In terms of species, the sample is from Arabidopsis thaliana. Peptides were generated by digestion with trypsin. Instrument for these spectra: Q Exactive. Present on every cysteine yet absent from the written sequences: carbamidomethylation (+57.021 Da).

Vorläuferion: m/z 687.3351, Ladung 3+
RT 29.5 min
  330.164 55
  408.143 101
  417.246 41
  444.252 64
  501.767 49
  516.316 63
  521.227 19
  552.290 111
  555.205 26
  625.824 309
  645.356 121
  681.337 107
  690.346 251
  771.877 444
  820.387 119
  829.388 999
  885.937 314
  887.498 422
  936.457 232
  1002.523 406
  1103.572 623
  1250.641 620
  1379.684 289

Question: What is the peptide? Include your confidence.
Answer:
* TSTIDYEFTDGGKEVELR	99%

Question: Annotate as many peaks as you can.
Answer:
829.388: y(14)++
1103.572: y(10)
1250.641: y(11)
771.877: y(13)++
887.498: y(8)
1002.523: y(9)
885.937: y(15)++
625.824: y(11)++
1379.684: y(12)
690.346: y(12)++
936.457: y(16)++
645.356: y(5)
820.387: y(14)-H2O++
552.290: y(10)++
681.337: p-H2O+++
408.143: int DYE
444.252: y(8)++
516.316: y(4)
501.767: y(9)++
417.246: y(3)
521.227: int IDYE

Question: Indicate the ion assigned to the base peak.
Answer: The signal at m/z 829.388 is annotated y(14)++: the last 14 residues (DYEFTDGGKEVELR), charge 2+.

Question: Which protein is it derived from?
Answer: Probable inactive shikimate kinase like 2, chloroplastic (SKL2, O82290), residues 75 to 92 (other genes whose proteins hold it: 1).

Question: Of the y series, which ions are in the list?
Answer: y3, y4, y5, y8, y9, y10, y11, y12, y13, y14, y15 and y16.

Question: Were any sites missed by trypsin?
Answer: After K13; 1 in total.